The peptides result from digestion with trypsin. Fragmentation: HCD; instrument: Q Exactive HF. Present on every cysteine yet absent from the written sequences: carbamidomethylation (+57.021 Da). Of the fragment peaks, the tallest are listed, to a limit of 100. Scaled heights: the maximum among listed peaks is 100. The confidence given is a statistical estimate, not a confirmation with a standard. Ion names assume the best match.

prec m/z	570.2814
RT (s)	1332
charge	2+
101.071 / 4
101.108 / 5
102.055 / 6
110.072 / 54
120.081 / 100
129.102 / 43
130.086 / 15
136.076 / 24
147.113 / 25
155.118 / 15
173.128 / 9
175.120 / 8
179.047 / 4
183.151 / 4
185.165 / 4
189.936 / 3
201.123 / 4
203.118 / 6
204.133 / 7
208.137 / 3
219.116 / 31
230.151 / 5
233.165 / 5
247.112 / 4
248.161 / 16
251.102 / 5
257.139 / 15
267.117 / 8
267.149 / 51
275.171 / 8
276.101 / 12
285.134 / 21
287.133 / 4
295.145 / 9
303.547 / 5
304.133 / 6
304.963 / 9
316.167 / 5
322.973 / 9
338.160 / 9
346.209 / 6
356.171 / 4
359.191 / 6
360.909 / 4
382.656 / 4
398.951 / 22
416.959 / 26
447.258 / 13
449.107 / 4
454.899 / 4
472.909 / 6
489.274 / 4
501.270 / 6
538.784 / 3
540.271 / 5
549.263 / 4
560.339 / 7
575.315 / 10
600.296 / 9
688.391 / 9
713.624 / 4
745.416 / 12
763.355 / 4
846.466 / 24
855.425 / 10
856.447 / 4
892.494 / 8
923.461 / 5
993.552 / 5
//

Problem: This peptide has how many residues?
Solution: Number of residues: 9.

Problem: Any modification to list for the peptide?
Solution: The answer is no.

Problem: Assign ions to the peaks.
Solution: 147.113 is y1 +K; 248.161 is y2 +T; 540.271 is y4 +YE; 855.425 is y7 +ALM; 285.134 is b2 +HF; 356.171 is b3 +A; 600.296 is b5 +LM; 763.355 is b6 +Y; 129.102 is y1-H2O; 130.086 is y1-NH3; 230.151 is y2-H2O; 359.191 is y3-H2O; 338.160 is b3-H2O; 257.139 is a2; 316.167 is internal ALM; 101.108 is Imm-K; 102.055 is Imm-E; 110.072 is Imm-H; 120.081 is Imm-F; 136.076 is Imm-Y

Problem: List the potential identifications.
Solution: HFALMYETK, 99%

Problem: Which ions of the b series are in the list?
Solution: b2, b3, b5 and b6.

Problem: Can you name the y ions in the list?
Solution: y1, y2, y4 and y7.